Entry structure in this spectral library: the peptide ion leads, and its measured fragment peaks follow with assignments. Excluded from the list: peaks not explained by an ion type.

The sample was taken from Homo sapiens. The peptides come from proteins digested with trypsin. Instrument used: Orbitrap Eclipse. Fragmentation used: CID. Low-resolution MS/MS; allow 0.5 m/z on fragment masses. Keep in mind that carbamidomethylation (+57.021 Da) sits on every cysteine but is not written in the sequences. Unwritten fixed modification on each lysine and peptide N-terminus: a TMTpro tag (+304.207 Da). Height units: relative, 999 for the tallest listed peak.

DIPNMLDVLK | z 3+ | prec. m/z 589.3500
438.22 250 b5²⁺
451.35 999 y1
452.29 67 y1 iso1
494.80 206 b6²⁺
533.34 278 b2
552.30 331 b7²⁺
564.39 862 y2
601.82 709 b8²⁺
658.41 797 b9²⁺
663.48 57 y3
744.44 196 b4
778.53 81 y4
875.53 65 b5
1103.66 71 b7
1202.80 31 b8
Match probability: 0.99

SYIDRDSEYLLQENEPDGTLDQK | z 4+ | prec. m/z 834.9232
404.39 28 y4²⁺
451.35 153 y1
562.40 64 y2-NH3
579.36 159 y2
589.46 296 y8²⁺
635.83 80 b8²⁺
694.42 338 y3
695.33 52 y3 iso1
711.08 32 y10²⁺
717.54 120 b9²⁺
774.09 412 b10²⁺
807.54 91 y4
808.65 40 y4 iso1
821.60 35 b11-H2O²⁺
894.61 263 b12²⁺
908.72 30 y5
959.12 159 b13²⁺
1016.19 142 b14²⁺
1080.80 999 b15²⁺
1159.68 58 y8-H2O
1177.70 88 y8
1186.68 73 b17²⁺
1256.89 101 b19-H2O²⁺
1265.83 92 b19²⁺
1322.39 46 b20²⁺
1379.94 34 b21²⁺
Match probability: 0.99